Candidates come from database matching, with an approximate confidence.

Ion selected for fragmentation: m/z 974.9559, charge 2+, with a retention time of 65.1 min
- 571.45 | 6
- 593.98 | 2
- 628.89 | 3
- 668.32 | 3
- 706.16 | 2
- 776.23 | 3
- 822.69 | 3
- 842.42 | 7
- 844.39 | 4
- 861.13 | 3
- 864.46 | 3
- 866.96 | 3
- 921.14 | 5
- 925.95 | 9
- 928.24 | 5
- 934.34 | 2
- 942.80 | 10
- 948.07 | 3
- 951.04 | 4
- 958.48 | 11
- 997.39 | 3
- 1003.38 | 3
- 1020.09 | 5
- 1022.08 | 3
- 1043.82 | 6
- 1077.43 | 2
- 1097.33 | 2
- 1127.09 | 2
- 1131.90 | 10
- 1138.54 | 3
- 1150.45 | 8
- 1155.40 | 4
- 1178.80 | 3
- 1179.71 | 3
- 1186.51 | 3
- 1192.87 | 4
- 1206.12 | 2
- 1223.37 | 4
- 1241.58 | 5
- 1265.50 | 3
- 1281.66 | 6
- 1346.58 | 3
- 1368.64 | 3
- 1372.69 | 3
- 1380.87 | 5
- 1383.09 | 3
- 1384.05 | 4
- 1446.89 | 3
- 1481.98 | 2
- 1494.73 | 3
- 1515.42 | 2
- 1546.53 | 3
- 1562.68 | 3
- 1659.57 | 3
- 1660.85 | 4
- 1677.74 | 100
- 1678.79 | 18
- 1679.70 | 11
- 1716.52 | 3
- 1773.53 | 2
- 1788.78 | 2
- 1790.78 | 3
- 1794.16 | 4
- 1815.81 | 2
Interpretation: (+304.21)-YISGFGNECASEDPR (confidence 99%)
Theoretical neutral mass: 1947.8957 Da; Error: +0.8 ppm; Bond coverage: 6 of 14; Protein: Homogentisate 1,2-dioxygenase (Hgd, O09173); Location: 6-20; Protein's organism: Mus musculus; Observed mass: 1947.897 Da
Fragment ions:
- 571.45 | 6 [unknown]
- 593.98 | 2 [unknown]
- 628.89 | 3 [unknown]
- 668.32 | 3 [b3]
- 706.16 | 2 [unknown]
- 776.23 | 3 [unknown]
- 822.69 | 3 [unknown]
- 842.42 | 7 [unknown]
- 844.39 | 4 [unknown]
- 861.13 | 3 [unknown]
- 864.46 | 3 [unknown]
- 866.96 | 3 [unknown]
- 921.14 | 5 [unknown]
- 925.95 | 9 [unknown]
- 928.24 | 5 [unknown]
- 934.34 | 2 [unknown]
- 942.80 | 10 [unknown]
- 948.07 | 3 [unknown]
- 951.04 | 4 [unknown]
- 958.48 | 11 [unknown]
- 997.39 | 3 [unknown]
- 1003.38 | 3 [y9-NH3]
- 1020.09 | 5 [unknown]
- 1022.08 | 3 [unknown]
- 1043.82 | 6 [unknown]
- 1077.43 | 2 [y10]
- 1097.33 | 2 [unknown]
- 1127.09 | 2 [unknown]
- 1131.90 | 10 [unknown]
- 1138.54 | 3 [unknown]
- 1150.45 | 8 [unknown]
- 1155.40 | 4 [unknown]
- 1178.80 | 3 [unknown]
- 1179.71 | 3 [unknown]
- 1186.51 | 3 [unknown]
- 1192.87 | 4 [unknown]
- 1206.12 | 2 [unknown]
- 1223.37 | 4 [unknown]
- 1241.58 | 5 [unknown]
- 1265.50 | 3 [unknown]
- 1281.66 | 6 [y12]
- 1346.58 | 3 [b10]
- 1368.64 | 3 [y13]
- 1372.69 | 3 [unknown]
- 1380.87 | 5 [unknown]
- 1383.09 | 3 [unknown]
- 1384.05 | 4 [unknown]
- 1446.89 | 3 [unknown]
- 1481.98 | 2 [unknown]
- 1494.73 | 3 [unknown]
- 1515.42 | 2 [unknown]
- 1546.53 | 3 [unknown]
- 1562.68 | 3 [b12]
- 1659.57 | 3 [unknown]
- 1660.85 | 4 [b13-NH3]
- 1677.74 | 100 [b13]
- 1678.79 | 18 [b13 M+1]
- 1679.70 | 11 [unknown]
- 1716.52 | 3 [unknown]
- 1773.53 | 2 [unknown]
- 1788.78 | 2 [unknown]
- 1790.78 | 3 [unknown]
- 1794.16 | 4 [unknown]
- 1815.81 | 2 [unknown]

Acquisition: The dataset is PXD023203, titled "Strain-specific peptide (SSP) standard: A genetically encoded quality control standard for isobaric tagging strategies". The sample was prepared from Mus musculus. Sample details: material: liver; mixed channels: liver from 8 mouse strains (129S1/SvImJ, A/J, C57BL/6J, CAST/EiJ, NOD/ShiLtJ, NZO/HlLtJ, PWK/PhJ, WSB/EiJ). The protein sample was treated with trypsin for digestion. The mass spectrometer used was Orbitrap Eclipse, with CID as the fragmentation method. Low-resolution MS/MS; allow 0.5 m/z on fragment masses.